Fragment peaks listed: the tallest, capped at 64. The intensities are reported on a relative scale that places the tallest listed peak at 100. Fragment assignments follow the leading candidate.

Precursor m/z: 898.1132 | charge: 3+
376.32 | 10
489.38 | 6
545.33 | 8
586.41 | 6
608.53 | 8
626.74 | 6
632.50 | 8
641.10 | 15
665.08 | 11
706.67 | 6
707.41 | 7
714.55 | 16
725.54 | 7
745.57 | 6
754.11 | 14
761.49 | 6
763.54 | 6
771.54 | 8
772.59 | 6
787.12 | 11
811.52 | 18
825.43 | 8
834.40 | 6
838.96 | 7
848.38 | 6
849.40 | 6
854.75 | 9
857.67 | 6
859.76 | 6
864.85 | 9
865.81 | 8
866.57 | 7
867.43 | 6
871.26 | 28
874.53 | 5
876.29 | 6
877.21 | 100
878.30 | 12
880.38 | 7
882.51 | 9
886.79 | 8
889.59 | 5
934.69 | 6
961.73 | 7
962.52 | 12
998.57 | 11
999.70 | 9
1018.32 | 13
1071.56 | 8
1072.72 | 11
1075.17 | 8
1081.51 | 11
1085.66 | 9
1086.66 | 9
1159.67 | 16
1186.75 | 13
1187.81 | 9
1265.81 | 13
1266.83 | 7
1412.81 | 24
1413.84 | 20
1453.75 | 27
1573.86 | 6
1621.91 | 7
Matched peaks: [(545.33, "y4"), (771.54, "y6 +LI"), (998.57, "y9 +GGL"), (1085.66, "y10 +S"), (1186.75, "y11 +T"), (1412.81, "y13 +PE"), (787.12, "y14²⁺ +C[Carbamidomethyl]"), (934.69, "y17²⁺ +HGT"), (825.43, "b5"), (962.52, "b6 +H"), (641.10, "b9²⁺ +GTC[Carbamidomethyl]"), (754.11, "b11²⁺ +PE"), (848.38, "b13²⁺ +TS"), (876.29, "b14²⁺ +G"), (961.73, "b16²⁺ +GL"), (1018.32, "b17²⁺ +L"), (838.96, "b13-H2O²⁺"), (999.70, "y9 13C"), (1187.81, "y11 13C"), (1413.84, "y13 13C")]
Likeliest peptide: [TMT6plex]-M[Oxidation]FGLMHGTC[Carbamidomethyl]PETSGGLLIC[Carbamidomethyl]LPR - 0.65; [TMT6plex]-MFGLM[Oxidation]HGTC[Carbamidomethyl]PETSGGLLIC[Carbamidomethyl]LPR - 0.30
Same sequence; the site is what is uncertain.
Protein: Selenide, water dikinase 1 (SEPHS1, P49903); Protein positions: 309-330; Taxon: Homo sapiens; Measured neutral mass: 2691.318 Da

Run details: Taxonomy: Homo sapiens. Sample details: run type: fraction series; strain: Jurkat; material: cells; health: T-cell acute lymphoblastic leukemia cell line; time: 4 hours; tmt channels: vehicle (DMSO) x3, ALV1 1 µM, ALV2 1 µM; fraction: 23. Digestion protease: trypsin. Instrument: Orbitrap Fusion Lumos, CID. MS2 resolution: low (0.5 m/z tolerance).